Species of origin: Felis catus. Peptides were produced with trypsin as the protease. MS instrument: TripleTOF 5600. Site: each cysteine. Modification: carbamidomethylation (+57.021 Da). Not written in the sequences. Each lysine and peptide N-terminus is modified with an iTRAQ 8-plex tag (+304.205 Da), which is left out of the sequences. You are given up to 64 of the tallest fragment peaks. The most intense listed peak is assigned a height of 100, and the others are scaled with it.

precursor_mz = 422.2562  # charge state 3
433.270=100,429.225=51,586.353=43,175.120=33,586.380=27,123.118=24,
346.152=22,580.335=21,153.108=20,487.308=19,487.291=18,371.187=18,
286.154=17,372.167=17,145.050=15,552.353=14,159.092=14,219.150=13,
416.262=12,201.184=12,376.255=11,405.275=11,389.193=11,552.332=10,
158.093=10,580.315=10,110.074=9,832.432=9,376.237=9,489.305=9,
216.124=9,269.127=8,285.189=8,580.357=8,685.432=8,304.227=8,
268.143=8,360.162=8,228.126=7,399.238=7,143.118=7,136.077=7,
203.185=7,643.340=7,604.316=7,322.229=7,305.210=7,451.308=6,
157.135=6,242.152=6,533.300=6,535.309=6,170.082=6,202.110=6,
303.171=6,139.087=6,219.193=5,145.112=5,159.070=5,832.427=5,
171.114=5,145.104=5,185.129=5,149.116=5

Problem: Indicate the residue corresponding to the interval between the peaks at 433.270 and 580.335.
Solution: gap=147.065; residue=phenylalanine (F); residue mass=147.068

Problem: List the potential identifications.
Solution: QFVVALQR (good)

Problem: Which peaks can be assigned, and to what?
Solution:
- 158.093: y1-17
- 175.120: y1
- 286.154: y2-17
- 305.210: intact tag
- 399.238: y3-17
- 405.275: a1
- 416.262: y3
- 433.270: b1
- 487.291: y4
- 552.353: a2
- 580.335: b2
- 685.432: y6

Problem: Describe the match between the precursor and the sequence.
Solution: The calculated value is m/z 422.2608, and the resulting error is -10.9 ppm.

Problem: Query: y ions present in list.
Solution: y1, y3, y4 and y6.